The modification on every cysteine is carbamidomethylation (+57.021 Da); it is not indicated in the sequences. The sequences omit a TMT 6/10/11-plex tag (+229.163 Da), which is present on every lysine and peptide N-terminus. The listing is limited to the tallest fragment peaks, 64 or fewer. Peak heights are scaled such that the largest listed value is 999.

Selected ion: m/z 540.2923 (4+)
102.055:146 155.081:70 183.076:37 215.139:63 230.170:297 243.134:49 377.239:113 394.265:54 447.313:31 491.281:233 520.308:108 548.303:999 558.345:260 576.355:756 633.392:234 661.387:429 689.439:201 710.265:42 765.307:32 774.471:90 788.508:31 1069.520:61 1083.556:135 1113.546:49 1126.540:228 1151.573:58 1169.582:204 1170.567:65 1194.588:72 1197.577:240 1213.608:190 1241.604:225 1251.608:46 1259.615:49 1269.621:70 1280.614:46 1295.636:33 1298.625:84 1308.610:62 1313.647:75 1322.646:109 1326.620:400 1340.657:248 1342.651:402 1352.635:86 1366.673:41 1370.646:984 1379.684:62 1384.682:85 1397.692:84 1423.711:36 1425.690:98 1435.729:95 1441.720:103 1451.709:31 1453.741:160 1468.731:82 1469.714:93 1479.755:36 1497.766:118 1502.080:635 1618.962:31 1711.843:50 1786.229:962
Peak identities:
  447.313 y2 +AK
  576.355 y3 +E
  689.439 y4 +L
  788.508 y5 +V
  1313.647 y10
  1384.682 y11 +A
  1497.766 y12 +L
  377.239 b1 +F
  491.281 b2 +N
  548.303 b3 +G
  661.387 b4 +I
  774.471 b5 +L
  1113.546 b8 +ATE[+37.9469]
  1170.567 b9 +G
  1241.604 b10 +A
  1370.646 b11 +E
  1469.714 b12 +V
  1711.843 b14 +LE
  558.345 y3-H2O
  1194.588 y9-H2O
  1295.636 y10-H2O
  1366.673 y11-H2O
  1479.755 y12-H2O
  1352.635 b11-H2O
  1451.709 b12-H2O
  520.308 a3
  633.392 a4
  1213.608 a10
  1342.651 a11
  1441.720 a12
  215.139 int LE-CO
  243.134 int LE
  102.055 E immonium
  230.170 intact tag
Peptide matches: {"FNGILATEGAEVLEAK + a calcium ion in place of two protons (+37.947 Da) (site open)": "highly likely, 90%"}
Organism: Staphylococcus aureus

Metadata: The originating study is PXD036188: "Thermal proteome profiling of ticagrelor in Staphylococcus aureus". Sample from Staphylococcus aureus. The sample: tmt mix: ticagrelor doses and temperatures (2D thermal proteome profiling). Digest: trypsin. Spectra from Q Exactive.